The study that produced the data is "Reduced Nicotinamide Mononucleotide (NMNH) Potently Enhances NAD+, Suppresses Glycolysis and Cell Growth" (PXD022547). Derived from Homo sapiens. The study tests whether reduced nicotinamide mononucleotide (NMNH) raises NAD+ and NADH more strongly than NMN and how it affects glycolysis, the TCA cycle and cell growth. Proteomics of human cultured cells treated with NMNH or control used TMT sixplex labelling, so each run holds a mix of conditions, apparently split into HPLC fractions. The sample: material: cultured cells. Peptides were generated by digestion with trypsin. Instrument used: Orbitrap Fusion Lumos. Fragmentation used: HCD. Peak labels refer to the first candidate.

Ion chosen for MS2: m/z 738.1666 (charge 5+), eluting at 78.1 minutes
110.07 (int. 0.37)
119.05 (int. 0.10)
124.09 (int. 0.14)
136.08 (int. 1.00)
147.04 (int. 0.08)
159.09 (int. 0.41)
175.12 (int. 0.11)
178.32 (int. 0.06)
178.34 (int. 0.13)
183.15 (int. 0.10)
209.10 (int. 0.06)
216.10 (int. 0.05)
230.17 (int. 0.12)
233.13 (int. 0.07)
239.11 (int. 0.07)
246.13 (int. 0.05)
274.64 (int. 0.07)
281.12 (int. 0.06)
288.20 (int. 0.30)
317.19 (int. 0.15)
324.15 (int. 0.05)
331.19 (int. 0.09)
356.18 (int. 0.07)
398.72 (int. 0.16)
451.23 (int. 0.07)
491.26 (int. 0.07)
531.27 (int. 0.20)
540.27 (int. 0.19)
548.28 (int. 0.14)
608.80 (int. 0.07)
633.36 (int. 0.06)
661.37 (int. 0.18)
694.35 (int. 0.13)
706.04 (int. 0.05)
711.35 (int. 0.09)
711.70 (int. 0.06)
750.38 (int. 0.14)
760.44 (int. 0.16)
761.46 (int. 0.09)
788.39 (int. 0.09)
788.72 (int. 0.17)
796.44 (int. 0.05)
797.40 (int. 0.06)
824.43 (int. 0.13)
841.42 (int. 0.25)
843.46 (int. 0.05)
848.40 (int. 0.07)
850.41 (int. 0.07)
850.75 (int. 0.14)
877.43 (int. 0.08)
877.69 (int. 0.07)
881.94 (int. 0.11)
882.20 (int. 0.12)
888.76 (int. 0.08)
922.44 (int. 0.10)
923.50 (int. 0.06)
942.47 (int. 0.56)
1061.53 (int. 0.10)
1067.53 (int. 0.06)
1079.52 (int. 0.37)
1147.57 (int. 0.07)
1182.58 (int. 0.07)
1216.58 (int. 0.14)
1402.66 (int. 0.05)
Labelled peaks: 175.12 y1 +R, 288.20 y2 +L, 694.35 y5 +YNE, 841.42 y6 +F, 942.47 y7 +T, 1079.52 y8 +H, 540.27 y8^2+, 1216.58 y9 +H, 608.80 y9^2+, 1402.66 y10 +W, 711.70 y14^3+, 788.39 y16^3+ +DD, 850.41 y17^3+ +W, 923.50 b8, 1061.53 y8-18, 531.27 y8-18^2+, 711.35 b12-18^2+, 233.13 a2, 216.10 int TN, 239.11 int HT, 324.15 int WH, 110.07 Imm-H, 136.08 Imm-Y, 159.09 Imm-W, 230.17 whole tag, 788.72 y16^3+ iso1, 850.75 y17^3+ iso1
Peptide: YPIEHGIITNWDDMEK(+229.16)IWHHTFYNELR
Est. probability: 90%
Not ruled out: none in contention
Elemental formula: C168[13C]4H245N42[15N]O46S; Calculated mass: 3685.7979 Da; Precursor mass error: -0.4 ppm; Matched intensity: 61%; Bond coverage: 12 of 26; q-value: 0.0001